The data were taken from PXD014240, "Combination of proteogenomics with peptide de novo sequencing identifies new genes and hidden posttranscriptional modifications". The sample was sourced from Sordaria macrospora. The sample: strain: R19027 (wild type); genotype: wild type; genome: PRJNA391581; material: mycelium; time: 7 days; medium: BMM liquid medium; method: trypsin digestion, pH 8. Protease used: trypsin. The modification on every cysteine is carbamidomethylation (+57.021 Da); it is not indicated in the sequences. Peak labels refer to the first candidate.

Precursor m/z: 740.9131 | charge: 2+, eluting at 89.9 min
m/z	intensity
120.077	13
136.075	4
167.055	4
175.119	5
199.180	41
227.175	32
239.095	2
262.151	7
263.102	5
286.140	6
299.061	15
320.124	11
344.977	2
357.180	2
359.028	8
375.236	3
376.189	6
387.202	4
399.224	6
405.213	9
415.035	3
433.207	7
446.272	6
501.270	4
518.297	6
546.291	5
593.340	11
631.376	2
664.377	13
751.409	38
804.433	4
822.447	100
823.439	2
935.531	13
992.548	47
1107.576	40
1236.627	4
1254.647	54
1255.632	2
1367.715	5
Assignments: y1 (175.119), a2 (199.180), b2 (227.175), y2 (262.151), internal FD (263.102), internal DGI (286.140), internal FDG (320.124), y3 (375.236), internal LFD (376.189), internal LFDG (433.207), y4 (446.272), a5 (518.297), b5 (546.291), y5 (593.340), y6 (664.377), y7 (751.409), y8-H2O (804.433), y8 (822.447), y9 (935.531), y10 (992.548), y11 (1107.576), y12-H2O (1236.627), y12 (1254.647)
Suggested sequence: ILFDGIASAFAISR (0.99)
PTMs: none; Molecular formula: C69H109N17O19; Theoretical neutral mass: 1479.8086 Da; Bonds covered: 12 of 13; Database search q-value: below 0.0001; Source protein: Uncharacterized protein (SMACR_02978, A0A8S9A1Z7); Protein's organism: Sordaria macrospora; Precursor neutral mass: 1479.812 Da